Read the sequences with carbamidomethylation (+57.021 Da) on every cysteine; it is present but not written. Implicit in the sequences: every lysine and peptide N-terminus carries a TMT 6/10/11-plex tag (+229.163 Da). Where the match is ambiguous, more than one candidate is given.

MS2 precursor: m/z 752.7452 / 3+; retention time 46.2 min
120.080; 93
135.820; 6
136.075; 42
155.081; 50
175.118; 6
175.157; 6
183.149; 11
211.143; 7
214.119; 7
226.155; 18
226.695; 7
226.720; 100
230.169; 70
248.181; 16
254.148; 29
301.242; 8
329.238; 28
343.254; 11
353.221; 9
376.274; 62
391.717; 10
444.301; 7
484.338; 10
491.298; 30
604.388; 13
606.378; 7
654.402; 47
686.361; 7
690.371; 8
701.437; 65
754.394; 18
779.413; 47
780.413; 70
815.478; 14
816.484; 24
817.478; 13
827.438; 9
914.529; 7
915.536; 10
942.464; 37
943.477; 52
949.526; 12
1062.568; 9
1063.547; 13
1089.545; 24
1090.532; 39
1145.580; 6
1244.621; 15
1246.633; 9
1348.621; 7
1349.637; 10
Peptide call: LTYGDYFPGVVNPLDK (0.99)
PTMs: only the fixed ones; Theoretical neutral mass: 2255.2244 Da; Share of listed intensity explained: 45%; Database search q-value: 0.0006; Observed mass: 2255.214 Da; Stretches of unproven order: Y3-D5, P8-V11
Assigned peaks: 120.080: imm. F | 136.075: imm. Y | 230.169: cleaved tag | 254.148: internal PGV | 343.254: b1 | 353.221: internal PGVV | 376.274: y1 | 444.301: b2 | 491.298: y2 | 604.388: y3 | 701.437: y4 | 779.413: b5 | 815.478: y5 | 942.464: b6 | 1089.545: b7

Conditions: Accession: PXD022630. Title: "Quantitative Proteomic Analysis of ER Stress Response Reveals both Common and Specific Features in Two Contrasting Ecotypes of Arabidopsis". Sample organism: Arabidopsis thaliana. Sample details: material: whole seedlings. Digestion protease: trypsin. Which instrument and fragmentation? Q Exactive and HCD.